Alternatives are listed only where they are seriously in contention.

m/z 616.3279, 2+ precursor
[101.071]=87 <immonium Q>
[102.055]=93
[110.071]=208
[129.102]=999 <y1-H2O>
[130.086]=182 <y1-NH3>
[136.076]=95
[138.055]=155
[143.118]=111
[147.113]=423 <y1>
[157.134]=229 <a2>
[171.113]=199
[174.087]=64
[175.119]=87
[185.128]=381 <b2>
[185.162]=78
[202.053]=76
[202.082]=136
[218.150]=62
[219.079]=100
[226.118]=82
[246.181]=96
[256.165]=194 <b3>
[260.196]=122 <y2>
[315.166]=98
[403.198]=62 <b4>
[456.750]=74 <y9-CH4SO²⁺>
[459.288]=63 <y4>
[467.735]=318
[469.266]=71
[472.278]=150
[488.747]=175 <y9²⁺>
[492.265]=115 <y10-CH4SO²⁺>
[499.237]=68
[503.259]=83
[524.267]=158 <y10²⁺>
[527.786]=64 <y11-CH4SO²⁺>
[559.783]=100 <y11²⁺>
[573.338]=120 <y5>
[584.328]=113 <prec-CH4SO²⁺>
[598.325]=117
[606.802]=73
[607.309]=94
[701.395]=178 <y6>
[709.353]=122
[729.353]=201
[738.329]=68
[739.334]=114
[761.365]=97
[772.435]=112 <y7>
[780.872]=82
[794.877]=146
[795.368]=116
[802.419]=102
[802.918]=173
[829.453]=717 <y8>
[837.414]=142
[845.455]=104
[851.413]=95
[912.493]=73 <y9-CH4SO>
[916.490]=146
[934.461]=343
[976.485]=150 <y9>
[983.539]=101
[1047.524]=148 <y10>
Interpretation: LAAM(ox)GAQNAQLK [firm]
Modified residues: oxidation on M4
Theoretical neutral mass: 1230.6391 Da
Precursor mass error: +1.8 ppm
Matched intensity: 51%
Bond coverage: 10 of 11
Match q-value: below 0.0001
Neutral mass: 1230.641 Da
Residues the ladder does not order: A9-Q10

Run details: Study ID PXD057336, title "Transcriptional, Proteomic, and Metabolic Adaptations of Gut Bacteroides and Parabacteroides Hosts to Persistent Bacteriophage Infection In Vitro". The digestion used trypsin. Instrument: Orbitrap Exploris 480, HCD.